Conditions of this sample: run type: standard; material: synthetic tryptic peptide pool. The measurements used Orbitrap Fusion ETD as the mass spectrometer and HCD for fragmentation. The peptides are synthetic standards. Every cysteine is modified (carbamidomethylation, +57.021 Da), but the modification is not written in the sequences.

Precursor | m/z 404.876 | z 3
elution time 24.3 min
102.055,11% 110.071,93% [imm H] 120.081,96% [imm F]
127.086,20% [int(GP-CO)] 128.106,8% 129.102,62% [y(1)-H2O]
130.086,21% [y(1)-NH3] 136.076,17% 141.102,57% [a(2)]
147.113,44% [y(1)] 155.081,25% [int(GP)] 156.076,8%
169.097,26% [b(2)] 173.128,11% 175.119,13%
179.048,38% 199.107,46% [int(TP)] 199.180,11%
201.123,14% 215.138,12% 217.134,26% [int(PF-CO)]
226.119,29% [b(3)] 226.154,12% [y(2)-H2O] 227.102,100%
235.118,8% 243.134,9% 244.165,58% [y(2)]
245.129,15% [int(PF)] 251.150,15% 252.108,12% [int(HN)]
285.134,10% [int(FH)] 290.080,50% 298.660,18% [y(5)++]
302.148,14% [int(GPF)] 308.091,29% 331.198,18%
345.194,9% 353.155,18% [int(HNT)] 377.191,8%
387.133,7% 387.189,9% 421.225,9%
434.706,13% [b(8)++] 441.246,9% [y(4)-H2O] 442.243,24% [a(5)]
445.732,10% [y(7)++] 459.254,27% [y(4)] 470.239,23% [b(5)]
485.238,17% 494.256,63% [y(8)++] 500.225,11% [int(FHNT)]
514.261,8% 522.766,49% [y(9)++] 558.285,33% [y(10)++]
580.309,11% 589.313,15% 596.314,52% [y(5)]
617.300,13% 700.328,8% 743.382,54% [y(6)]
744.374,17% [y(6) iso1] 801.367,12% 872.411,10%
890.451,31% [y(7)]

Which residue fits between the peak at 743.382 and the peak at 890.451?
A gap of 147.069 fits phenylalanine (F), residue mass 147.068.

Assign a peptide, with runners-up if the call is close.
* PAGPFFHNTPK: 0.99

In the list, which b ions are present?
b2, b3, b5 and b8.

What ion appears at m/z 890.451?
m/z 890.451 is y(7): the last 7 residues (FFHNTPK), charge 1+.

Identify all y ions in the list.
y1, y2, y4, y5, y6, y7, y8, y9 and y10.